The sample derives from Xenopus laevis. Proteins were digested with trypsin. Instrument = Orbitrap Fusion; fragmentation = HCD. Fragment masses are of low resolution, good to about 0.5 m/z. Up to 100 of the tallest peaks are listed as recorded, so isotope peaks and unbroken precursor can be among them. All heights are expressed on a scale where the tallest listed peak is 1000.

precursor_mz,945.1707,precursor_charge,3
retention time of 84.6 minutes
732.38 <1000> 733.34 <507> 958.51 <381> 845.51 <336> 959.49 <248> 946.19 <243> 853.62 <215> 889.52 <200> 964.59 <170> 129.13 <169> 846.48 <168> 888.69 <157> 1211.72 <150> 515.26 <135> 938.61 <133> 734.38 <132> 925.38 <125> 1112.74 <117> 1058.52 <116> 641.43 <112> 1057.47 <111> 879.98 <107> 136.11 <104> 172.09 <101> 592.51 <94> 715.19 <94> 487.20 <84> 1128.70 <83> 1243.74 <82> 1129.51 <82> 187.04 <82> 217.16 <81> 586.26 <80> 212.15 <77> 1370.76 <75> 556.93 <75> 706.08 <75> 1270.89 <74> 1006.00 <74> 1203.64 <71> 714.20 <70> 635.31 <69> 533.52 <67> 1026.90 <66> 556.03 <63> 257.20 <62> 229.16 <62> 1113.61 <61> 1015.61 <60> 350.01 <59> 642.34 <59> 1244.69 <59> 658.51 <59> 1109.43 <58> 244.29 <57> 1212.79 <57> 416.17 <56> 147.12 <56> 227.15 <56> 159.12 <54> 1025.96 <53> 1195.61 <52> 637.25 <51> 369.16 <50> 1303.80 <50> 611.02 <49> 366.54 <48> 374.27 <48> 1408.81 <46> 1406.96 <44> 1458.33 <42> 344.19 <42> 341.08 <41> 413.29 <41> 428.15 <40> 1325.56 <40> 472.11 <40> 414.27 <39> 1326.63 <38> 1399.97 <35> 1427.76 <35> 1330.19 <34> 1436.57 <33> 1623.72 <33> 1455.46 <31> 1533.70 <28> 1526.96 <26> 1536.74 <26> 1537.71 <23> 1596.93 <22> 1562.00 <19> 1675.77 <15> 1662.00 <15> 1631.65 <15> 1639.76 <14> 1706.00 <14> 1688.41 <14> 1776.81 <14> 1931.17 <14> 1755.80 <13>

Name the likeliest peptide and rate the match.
{"GNIKDLKDLDVSEYDAVIIPGGFGVAK": "near certain"}

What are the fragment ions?
147.12 [y(1)], 159.12 [y(3)^2+], 374.27 [y(4)], 635.31 [y(7)], 732.38 [y(8)], 845.51 [y(9)], 958.51 [y(10)], 1057.47 [y(11)], 1128.70 [y(12)], 1243.74 [y(13)], 172.09 [b(2)], 413.29 [b(4)], 641.43 [b(6)], 1112.74 [b(10)], 556.93 [b(10)^2+], 1211.72 [b(11)], 1427.76 [b(13)], 853.62 [b(15)^2+], 1776.81 [b(16)], 938.61 [b(17)^2+], 129.13 [y(1)-H2O], 879.98 [b(16)-H2O^2+], 257.20 [a(3)], 136.11 [Imm-Y], 642.34 [b(6) 13C], 733.34 [y(8) 13C], 846.48 [y(9) 13C], 959.49 [y(10) 13C], 1113.61 [b(10) 13C], 1212.79 [b(11) 13C], 1244.69 [y(13) 13C]

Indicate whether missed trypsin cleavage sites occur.
2 missed: after K4 and K7.

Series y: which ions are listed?
y1, y3, y4, y7, y8, y9, y10, y11, y12 and y13.